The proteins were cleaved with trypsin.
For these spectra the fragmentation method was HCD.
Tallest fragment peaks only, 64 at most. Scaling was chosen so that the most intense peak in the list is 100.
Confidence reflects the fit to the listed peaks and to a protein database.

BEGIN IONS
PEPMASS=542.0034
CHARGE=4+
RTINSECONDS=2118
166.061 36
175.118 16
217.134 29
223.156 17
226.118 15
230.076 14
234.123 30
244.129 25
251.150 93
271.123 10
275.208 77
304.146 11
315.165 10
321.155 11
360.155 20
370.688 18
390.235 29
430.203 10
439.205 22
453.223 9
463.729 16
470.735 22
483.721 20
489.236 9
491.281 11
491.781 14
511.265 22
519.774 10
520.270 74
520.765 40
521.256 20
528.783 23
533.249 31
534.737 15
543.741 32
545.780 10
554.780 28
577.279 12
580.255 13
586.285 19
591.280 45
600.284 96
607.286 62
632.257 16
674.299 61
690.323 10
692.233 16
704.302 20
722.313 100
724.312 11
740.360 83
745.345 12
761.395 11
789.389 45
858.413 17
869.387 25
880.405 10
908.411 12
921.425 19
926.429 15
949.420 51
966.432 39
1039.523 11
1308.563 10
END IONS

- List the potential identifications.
  IHTGDRPYVC[Carbamidomethyl]PFDGC[Carbamidomethyl]N[Deamidated]KK
Confidence: 99%

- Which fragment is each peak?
  a2 (223.156) | int(N[Deamidated]K) (244.129) | b2 (251.150) | y2 (275.208) | y5²⁺ (304.146) | int(PFD) (360.155) | y3 (390.235) | int(TGDR) (430.203) | b8²⁺ (470.735) | y8²⁺ (483.721) | b9-H2O²⁺ (511.265) | b9²⁺ (520.270) | b10-H2O²⁺ (591.280) | b10²⁺ (600.284) | y5 (607.286) | int(PFDGC[Carbamidomethyl]N[Deamidated]) (692.233) | y6-H2O (704.302) | y6 (722.313) | y7 (869.387) | y8 (966.432) | b9 (1039.523)

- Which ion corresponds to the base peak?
  At m/z 722.313 the ion is y6, which denotes the last 6 residues (DGCNKK), charge 1+.